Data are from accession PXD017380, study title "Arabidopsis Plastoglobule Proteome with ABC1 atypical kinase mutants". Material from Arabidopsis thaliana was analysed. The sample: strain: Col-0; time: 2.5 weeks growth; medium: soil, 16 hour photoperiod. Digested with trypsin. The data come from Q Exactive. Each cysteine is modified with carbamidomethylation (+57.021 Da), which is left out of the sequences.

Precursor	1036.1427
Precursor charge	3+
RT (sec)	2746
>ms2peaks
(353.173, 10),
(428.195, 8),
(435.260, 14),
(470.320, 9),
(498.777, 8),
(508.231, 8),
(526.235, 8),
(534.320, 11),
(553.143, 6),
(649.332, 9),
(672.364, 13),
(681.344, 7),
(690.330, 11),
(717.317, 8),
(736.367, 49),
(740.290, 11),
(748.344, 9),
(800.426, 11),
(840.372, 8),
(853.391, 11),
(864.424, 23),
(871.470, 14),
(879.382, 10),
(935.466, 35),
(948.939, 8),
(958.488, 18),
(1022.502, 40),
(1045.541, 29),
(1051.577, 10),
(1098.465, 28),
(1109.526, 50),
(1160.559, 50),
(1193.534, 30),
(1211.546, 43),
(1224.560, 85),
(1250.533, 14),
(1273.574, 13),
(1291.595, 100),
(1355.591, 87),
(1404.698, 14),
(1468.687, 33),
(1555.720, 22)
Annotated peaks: 649.332 y5, 736.367 y6, 864.424 y7, 935.466 y8, 1022.502 y9, 1109.526 y10, 1224.560 y11, 1355.591 y12, 1468.687 y13, 1555.720 y14, 1273.574 y23²⁺, 1098.465 b10, 1211.546 b11, 672.364 y6-CH4SO, 800.426 y7-CH4SO, 871.470 y8-CH4SO, 1160.559 y11-CH4SO, 1291.595 y12-CH4SO, 690.330 b6-H2O, 748.344 b7-NH3, 879.382 b8-NH3, 1193.534 b11-H2O, 428.195 GPWS internal
Hits:
1. QMVTTFGMSDIGPWSLMDSSAQSDVIM[Oxidation]R (confidence 0.90)
PTMs: oxidation on M27
Formula: C131H208N34O45S4
Theoretical neutral mass: 3105.3916 Da
Error: +4.7 ppm
Bond coverage: 13 of 27
Precursor neutral mass: 3105.406 Da
Order not shown by the fragments: Q1-T5, F6-D10, G12-W14, D24-R28